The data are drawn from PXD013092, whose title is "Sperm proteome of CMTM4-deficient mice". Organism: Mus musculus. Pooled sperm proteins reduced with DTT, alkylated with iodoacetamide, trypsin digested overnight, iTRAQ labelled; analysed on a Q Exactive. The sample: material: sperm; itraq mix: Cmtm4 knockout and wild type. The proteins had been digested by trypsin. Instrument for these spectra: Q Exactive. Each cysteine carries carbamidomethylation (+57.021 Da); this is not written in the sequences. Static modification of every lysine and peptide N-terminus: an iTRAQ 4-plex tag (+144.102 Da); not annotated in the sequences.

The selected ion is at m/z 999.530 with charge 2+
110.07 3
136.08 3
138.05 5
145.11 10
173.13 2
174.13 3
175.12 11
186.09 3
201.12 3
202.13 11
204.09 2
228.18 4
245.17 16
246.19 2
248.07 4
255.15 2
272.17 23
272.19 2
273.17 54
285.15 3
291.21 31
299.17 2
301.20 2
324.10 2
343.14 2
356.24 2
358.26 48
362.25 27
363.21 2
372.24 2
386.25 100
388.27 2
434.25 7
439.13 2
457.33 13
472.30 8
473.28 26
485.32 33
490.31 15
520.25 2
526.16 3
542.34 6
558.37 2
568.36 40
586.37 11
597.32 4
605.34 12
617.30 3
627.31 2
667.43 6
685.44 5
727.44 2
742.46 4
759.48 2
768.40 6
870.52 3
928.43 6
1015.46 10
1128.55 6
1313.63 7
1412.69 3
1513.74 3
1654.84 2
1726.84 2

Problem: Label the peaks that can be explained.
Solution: 386.25 b3; 273.17 b2; 358.26 a3; 568.36 b5-H2O; 485.32 b4; 291.21 y1; 362.25 y2; 473.28 y3-NH3; 245.17 a2; 490.31 y3; 457.33 a4; 605.34 y4; 202.13 b1; 586.37 b5; 1015.46 y7; 145.11 tag ion; 472.30 y3-H2O; 1313.63 y10; 768.40 y5; 667.43 b6-H2O; 928.43 y6; 1128.55 y8; 685.44 b6; 248.07 internal SC; 742.46 b7; 201.12 internal VT; 136.08 Y immonium; 186.09 internal GQ; 870.52 b8; 174.13 a1; 526.16 internal SCYD; 1412.69 y11; 1513.74 y12; 285.15 internal VGQ; 173.13 internal VT-CO; 439.13 internal CYD; 299.17 internal GQL; 324.10 internal CY; 558.37 a5

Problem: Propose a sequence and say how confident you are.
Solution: GALVTVGQLSCYDQAK
Est. probability: 99%